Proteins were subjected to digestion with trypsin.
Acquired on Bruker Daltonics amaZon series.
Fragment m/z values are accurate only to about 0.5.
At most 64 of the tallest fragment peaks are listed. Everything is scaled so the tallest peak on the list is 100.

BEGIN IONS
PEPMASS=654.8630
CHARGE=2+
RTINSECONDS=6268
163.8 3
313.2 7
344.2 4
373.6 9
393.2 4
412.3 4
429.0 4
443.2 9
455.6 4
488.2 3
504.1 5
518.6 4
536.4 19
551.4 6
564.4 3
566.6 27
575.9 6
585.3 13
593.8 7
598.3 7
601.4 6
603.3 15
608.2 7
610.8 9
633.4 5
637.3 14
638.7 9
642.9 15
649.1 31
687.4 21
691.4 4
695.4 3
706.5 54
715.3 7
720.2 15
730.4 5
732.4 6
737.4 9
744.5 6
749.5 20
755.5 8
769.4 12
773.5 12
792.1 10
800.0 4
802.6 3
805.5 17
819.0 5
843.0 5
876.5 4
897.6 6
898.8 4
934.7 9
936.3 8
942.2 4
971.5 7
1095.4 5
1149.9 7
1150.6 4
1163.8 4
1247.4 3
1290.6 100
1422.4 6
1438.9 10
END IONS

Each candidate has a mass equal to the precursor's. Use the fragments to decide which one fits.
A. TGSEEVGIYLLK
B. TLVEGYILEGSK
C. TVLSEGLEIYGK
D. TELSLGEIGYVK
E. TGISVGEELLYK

A - TGSEEVGIYLLK.

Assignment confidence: secure
Annotated peaks: y3 (373.6) | b5 (504.1) | y4 (536.4) | y10++ (575.9) | b6-H2O (585.3) | b6 (603.3) | y5 (649.1) | y6 (706.5) | b8-H2O (755.5) | b8 (773.5) | y7 (805.5) | y8 (934.7) | b9 (936.3) | y10 (1150.6)